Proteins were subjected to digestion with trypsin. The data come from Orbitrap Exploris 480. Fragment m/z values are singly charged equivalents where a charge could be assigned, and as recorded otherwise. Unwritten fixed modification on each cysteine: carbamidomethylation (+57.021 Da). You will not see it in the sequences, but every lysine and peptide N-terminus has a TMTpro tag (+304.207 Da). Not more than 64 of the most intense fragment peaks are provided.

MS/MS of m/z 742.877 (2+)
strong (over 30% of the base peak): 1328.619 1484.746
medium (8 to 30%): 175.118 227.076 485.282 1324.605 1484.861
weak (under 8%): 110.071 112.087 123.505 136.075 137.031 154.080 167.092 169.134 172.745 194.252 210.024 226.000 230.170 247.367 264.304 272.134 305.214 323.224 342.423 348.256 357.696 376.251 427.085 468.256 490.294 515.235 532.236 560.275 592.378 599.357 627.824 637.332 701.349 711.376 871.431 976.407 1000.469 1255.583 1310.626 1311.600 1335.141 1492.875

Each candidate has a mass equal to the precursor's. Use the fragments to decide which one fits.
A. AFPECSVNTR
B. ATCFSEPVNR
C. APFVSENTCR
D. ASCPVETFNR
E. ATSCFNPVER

The answer is B. Matches (b and y ions) = 3 for A, 8 for B, 3 for C, 3 for D and 4 for E.

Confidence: 99%
Fragment annotation: y1 175.118, y4 485.282, y6 701.349, b1 376.251, b3 637.332, b5 871.431, b6 1000.469, b9 1310.626, y2-NH3 272.134, y4-NH3 468.256, a1 348.256, parent 1484.746, R-NH3 immonium 112.087, whole tag 305.214